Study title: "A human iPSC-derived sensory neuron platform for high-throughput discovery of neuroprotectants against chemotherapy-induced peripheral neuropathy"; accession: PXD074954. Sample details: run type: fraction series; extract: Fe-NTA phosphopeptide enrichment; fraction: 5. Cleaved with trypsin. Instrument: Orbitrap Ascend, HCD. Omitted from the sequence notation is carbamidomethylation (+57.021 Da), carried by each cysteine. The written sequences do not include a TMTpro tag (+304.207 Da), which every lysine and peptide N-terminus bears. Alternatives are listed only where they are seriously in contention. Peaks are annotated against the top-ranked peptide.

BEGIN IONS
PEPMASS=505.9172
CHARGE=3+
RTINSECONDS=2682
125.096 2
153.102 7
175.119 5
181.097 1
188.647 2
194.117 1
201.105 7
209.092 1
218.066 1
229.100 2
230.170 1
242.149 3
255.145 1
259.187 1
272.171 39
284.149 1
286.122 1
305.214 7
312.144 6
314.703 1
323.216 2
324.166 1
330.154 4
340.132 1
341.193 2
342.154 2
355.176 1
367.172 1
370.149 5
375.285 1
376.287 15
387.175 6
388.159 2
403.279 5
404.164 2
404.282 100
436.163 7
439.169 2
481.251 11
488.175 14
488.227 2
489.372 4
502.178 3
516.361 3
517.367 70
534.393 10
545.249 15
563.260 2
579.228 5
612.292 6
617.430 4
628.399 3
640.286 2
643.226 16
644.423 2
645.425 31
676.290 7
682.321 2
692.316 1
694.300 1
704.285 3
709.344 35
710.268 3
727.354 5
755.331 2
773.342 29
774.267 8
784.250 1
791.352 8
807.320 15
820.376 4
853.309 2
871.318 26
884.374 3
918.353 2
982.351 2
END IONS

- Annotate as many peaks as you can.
  y1 +R = 175.119, y2 +P = 272.171, y3 +S(ph) = 439.169, y5 +GM(ox) = 643.226, y6 +M = 774.267, y7 +P = 871.318, y7(2+) = 436.163, b1 +V = 404.282, b2 +I = 517.367, b3 +Q = 645.425, y2-NH3 = 255.145, y3-H3PO4 = 341.193, y4-H3PO4 = 488.227, y5-H3PO4 = 545.249, y5-CH4SO = 579.228, y6-H3PO4 = 676.290, y6-CH4SO = 710.268, y7-H3PO4 = 773.342, y7-CH4SO = 807.320, y7-H2O = 853.309, y7-H3PO4(2+) = 387.175, y7-CH4SO(2+) = 404.164, y8-NH3 = 982.351, b3-NH3 = 628.399, a1 = 376.287, a2 = 489.372, a3 = 617.430, internal PM-CO = 201.105, internal PM = 229.100, internal IQ = 242.149, internal PMG = 286.122, cleaved tag = 305.214

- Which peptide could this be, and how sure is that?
  VIQPMGM(ox)S(ph)PR [very strong, 99%]

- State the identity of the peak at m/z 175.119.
  Peak m/z 175.119 -> y1: the last residue (R), charge 1+.

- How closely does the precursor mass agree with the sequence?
  The calculated m/z equals 505.9176; accordingly, the error equals -0.9 ppm.